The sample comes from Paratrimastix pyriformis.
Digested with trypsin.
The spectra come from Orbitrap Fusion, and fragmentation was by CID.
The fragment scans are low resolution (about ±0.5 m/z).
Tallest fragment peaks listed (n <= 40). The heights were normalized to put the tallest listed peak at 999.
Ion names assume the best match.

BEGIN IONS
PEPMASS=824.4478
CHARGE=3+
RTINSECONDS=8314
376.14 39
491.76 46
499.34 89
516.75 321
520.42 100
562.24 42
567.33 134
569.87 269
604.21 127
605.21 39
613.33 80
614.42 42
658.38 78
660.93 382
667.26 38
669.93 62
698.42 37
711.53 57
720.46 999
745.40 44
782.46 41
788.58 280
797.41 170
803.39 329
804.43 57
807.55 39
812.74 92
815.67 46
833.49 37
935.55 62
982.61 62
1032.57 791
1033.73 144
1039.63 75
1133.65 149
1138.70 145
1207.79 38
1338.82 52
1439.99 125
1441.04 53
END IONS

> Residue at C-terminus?
K, that is, lysine.

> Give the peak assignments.
499.34 -> b3, 516.75 -> y7++, 520.42 -> b8++, 562.24 -> y3, 567.33 -> y8++, 569.87 -> b9++, 613.33 -> b10++, 658.38 -> y10-H2O++, 660.93 -> b11-H2O++, 667.26 -> y10++, 669.93 -> b11++, 711.53 -> b12-H2O++, 720.46 -> b12++, 745.40 -> y12++, 782.46 -> b5, 788.58 -> y5, 833.49 -> b14-H2O++, 935.55 -> y6, 982.61 -> b7, 1032.57 -> y7, 1033.73 -> y7 M+1, 1039.63 -> b8, 1133.65 -> y8, 1138.70 -> b9, 1207.79 -> b10-H2O, 1338.82 -> b11, 1439.99 -> b12, 1441.04 -> b12 M+1

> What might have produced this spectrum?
{"[TMT6plex]-VGLPWAEGVSLTPM[Oxidation]PEADK[TMT6plex]": "confident"}

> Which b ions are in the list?
b3, b5, b7, b8, b9, b10, b11 and b12.

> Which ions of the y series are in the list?
y3, y5, y6, y7, y8, y10 and y12.